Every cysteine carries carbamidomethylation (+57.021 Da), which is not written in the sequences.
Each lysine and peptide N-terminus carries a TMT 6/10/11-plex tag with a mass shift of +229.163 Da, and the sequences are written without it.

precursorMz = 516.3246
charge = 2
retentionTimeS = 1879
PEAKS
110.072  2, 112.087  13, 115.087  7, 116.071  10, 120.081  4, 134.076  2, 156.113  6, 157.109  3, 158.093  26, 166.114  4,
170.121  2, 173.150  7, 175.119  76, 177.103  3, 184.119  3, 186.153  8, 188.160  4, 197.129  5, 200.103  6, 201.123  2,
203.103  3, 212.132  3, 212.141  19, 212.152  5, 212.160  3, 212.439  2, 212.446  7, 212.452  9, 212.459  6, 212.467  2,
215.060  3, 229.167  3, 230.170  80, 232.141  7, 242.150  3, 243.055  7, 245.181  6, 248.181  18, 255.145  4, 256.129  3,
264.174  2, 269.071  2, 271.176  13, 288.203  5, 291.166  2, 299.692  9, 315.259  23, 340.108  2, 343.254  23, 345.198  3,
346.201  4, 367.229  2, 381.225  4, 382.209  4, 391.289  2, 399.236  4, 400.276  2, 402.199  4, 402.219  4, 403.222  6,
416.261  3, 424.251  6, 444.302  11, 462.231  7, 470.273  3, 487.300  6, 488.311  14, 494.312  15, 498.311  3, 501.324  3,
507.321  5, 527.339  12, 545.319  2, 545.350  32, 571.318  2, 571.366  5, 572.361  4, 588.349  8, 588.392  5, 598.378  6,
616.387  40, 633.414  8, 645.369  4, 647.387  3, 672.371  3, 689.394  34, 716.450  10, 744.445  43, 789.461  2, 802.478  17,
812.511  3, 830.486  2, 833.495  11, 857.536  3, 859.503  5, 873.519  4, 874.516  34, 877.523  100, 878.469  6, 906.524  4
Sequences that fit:
1. ITTAQLR: firm, 99%
Formula: C42[13C]4H83N12[15N]O13
Error: +0.8 ppm
Explained intensity: 50%
Cleavages seen: 6 of 6
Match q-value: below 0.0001
Observed mass: 1030.635 Da
Residues whose order the peaks leave open: none
Peak identities: y1 = 175.119; y2 = 288.203; y3 = 416.261; y4 = 487.300; y5 = 588.349; y6 = 689.394; y6(2+) = 345.198; b1 = 343.254; b2 = 444.302; b3 = 545.350; b4 = 616.387; b5 = 744.445; b6 = 857.536; y1-H2O = 157.109; y1-NH3 = 158.093; y2-NH3 = 271.176; y3-NH3 = 399.236; y4-NH3 = 470.273; y5-NH3 = 571.318; y6-NH3 = 672.371; b3-H2O = 527.339; b4-H2O = 598.378; a1 = 315.259; a4 = 588.392; a5 = 716.450; precursor-H2O(2+) = 507.321; internal-TTAQ = 402.199; imm(R-NH3) = 112.087; intact tag = 230.170

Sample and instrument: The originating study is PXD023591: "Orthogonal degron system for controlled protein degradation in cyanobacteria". This one is from Synechococcus elongatus PCC 7942 = FACHB-805. Sample conditions: strain: PCC 7942; method: TMT labelling, nanoLC-MS/MS Q Exactive HF-X, HCD DDA; mixed conditions: uninduced, 2 h induced, 4 h induced degron system (3 replicates each). The enzyme used for digestion was trypsin.